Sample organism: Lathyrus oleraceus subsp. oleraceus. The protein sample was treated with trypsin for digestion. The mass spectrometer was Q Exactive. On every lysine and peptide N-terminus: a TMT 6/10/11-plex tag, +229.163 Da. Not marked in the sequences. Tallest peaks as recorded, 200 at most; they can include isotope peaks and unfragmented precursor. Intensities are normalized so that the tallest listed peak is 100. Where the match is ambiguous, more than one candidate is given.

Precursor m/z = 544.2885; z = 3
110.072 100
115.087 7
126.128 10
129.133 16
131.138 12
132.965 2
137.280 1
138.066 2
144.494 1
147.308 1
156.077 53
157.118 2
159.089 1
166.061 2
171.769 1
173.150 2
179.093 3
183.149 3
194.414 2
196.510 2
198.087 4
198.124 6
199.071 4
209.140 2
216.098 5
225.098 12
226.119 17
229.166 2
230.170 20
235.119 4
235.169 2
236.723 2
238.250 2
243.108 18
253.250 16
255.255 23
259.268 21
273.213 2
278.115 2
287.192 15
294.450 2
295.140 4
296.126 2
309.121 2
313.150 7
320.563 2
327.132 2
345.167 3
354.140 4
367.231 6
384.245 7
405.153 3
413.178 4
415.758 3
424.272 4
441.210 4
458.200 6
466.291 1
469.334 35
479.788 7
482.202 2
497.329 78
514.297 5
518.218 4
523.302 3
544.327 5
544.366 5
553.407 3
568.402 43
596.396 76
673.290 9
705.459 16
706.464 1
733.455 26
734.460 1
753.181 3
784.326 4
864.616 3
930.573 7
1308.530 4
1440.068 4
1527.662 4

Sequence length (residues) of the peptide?
The peptide is 13 residues long.

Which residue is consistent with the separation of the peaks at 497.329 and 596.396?
The residue mass of valine (V) is 99.068, which matches the gap of 99.067.

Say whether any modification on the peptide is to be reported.
No modifications to list.

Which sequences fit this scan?
#1 GPLVHPQSQSQSH 0.99

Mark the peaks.
110.072 imm(H), 126.128 reporter, 129.133 reporter, 131.138 reporter, 138.066 y_1-H2O, 156.077 y_1, 198.087 internal-QS-H2O, 198.124 internal-PQ-CO, 216.098 internal-QS, 225.098 y_2-H2O, 226.119 internal-PQ, 230.170 cleaved tag, 235.119 internal-HP, 243.108 y_2, 287.192 b_1, 295.140 internal-PQS-H2O, 313.150 internal-PQS, 354.140 y_3-NH3, 367.231 b_5^2+, 384.245 b_2, 415.758 b_6^2+, 441.210 internal-PQSQ, 458.200 y_4, 469.334 a_3, 479.788 b_7^2+, 497.329 b_3, 514.297 b_8-H2O^2+, 523.302 b_8^2+, 544.327 internal-PLVHP, 568.402 a_4, 596.396 b_4, 673.290 y_6, 705.459 a_5, 706.464 a_5 M+1, 733.455 b_5, 734.460 b_5 M+1, 784.326 y_7-NH3

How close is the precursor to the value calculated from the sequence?
Expected m/z 544.2881; deviation +0.7 ppm.